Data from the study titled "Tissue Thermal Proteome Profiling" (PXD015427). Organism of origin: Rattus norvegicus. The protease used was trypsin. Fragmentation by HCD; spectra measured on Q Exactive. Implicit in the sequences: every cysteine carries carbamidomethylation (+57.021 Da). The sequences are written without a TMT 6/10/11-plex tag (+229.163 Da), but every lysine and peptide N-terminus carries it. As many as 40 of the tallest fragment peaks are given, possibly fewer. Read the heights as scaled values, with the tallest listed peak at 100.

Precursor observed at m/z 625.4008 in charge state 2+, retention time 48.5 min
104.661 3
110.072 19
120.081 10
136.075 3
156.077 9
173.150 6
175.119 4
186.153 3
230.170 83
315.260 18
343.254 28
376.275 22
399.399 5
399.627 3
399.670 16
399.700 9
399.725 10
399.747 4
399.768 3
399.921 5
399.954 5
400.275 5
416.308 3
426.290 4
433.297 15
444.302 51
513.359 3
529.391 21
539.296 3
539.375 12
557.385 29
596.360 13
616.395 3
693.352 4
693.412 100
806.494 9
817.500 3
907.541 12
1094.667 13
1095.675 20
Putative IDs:
- ITIPYGK - near certain
Molecular formula: C54[13C]8H102N10[15N]2O14; Precursor error: +1.8 ppm; Backbone bonds with an ion: 6 of 6; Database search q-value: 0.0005; Neutral mass: 1248.787 Da; Residues the ladder does not order: none
Ion assignments: immonium Y at 136.08; whole tag at 230.17; a1+ at 315.26; b1+ at 343.25; y1+ at 376.28; a2+ at 416.31; b2-H2O+ at 426.29; y2+ at 433.30; b2+ at 444.30; a3+ at 529.39; b3-H2O+ at 539.38; b3+ at 557.39; y3+ at 596.36; prec-H2O++ at 616.40; y4+ at 693.41; y5+ at 806.49; b5+ at 817.50; y6+ at 907.54